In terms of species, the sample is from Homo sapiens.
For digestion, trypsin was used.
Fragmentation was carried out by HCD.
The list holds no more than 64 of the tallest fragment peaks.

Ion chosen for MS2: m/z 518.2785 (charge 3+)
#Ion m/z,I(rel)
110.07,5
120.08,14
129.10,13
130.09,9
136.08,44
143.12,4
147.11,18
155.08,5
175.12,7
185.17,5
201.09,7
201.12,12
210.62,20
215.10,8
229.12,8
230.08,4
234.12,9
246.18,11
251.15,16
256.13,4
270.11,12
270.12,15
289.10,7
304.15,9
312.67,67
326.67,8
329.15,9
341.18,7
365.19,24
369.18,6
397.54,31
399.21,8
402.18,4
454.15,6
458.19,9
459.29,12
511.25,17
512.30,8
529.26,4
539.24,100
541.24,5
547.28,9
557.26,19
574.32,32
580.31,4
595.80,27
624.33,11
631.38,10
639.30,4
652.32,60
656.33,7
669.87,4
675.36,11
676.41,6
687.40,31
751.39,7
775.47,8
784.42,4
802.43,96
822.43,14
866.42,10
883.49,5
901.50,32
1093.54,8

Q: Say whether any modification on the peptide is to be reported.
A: Yes. What should be reported: carbamylation on the N-terminus.

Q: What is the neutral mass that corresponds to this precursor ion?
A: 1551.814 Da, i.e. (m/z − 1.00728) × 3.

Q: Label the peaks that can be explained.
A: 539.24: b4, 802.43: y7, 652.32: b5, 574.32: y5, 901.50: y8, 687.40: y6, 147.11: y1, 511.25: a4, 270.12: b4 2+, 129.10: a1, 459.29: y4, 201.12: int. DL-CO, 624.33: a5, 246.18: y2, 866.42: b7, 458.19: int. DLDN, 329.15: int. DNV, 130.09: y1-NH3, 215.10: int. VD, 326.67: b5 2+, 229.12: int. DL, 751.39: b6, 110.07: immonium H, 883.49: y8-H2O, 230.08: int. DN, 784.42: y7-H2O

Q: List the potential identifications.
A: [Carbamyl]-LHNMIVDLDNVVK
Confidence: 99%

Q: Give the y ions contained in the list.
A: y1, y2, y4, y5, y6, y7 and y8.